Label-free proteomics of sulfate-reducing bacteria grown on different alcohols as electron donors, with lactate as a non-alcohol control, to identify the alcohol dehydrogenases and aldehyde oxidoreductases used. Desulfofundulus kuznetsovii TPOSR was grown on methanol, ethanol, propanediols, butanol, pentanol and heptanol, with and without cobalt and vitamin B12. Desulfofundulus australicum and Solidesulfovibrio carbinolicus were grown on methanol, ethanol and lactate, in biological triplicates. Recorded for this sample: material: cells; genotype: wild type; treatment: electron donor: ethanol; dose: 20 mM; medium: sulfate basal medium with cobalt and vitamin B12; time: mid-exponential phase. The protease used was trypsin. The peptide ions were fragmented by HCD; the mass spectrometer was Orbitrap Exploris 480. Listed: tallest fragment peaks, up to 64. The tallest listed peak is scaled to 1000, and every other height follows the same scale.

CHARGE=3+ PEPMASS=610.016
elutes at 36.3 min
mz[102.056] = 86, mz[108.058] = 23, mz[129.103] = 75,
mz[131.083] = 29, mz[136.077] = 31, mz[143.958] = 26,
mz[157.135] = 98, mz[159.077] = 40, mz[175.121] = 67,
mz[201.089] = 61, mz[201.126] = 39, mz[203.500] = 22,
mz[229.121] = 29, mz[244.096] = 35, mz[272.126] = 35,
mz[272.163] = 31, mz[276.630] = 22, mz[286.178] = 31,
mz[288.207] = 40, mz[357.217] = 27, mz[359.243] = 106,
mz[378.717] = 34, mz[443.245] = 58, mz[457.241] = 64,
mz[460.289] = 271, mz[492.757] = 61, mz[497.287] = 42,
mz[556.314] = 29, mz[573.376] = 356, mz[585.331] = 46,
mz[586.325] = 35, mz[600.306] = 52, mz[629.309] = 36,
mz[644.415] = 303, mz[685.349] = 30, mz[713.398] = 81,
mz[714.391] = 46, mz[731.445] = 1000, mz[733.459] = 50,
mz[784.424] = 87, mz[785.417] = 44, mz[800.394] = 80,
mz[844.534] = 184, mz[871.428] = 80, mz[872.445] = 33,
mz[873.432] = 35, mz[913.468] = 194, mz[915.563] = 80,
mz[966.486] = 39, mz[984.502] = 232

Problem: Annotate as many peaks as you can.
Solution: y(1) +R at 175.121, y(2) +I at 288.207, y(3) +A at 359.243, y(4) +T at 460.289, y(5) +I at 573.376, y(6) +A at 644.415, y(7) +S at 731.445, y(8) +I at 844.534, y(9) +A at 915.563, b(2) +ID at 229.121, b(3) +K at 357.217, b(5) +ID at 585.331, b(7) +GA at 713.398, b(8) +A at 784.424, b(9) +E at 913.468, b(9)++ at 457.241, b(10) +A at 984.502, b(10)++ at 492.757, b(10)-H2O at 966.486, a(2) at 201.126, SA-CO internal at 131.083, SA internal at 159.077, AE internal at 201.089, DGA internal at 244.096, AAE internal at 272.126, AIS internal at 272.163, AIT internal at 286.178, imm. E at 102.056

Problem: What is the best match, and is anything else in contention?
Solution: IDKIDGAAEAISAITAIR (almost certain)

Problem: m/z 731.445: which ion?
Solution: The peak at m/z 731.445 is assigned to y(7), which represents the last 7 residues (SAITAIR), charge 1+.

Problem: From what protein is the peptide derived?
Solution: Chemotaxis protein (C3Y92_12585, A0A4P6HLF4, Solidesulfovibrio carbinolicus), residues 183 to 200.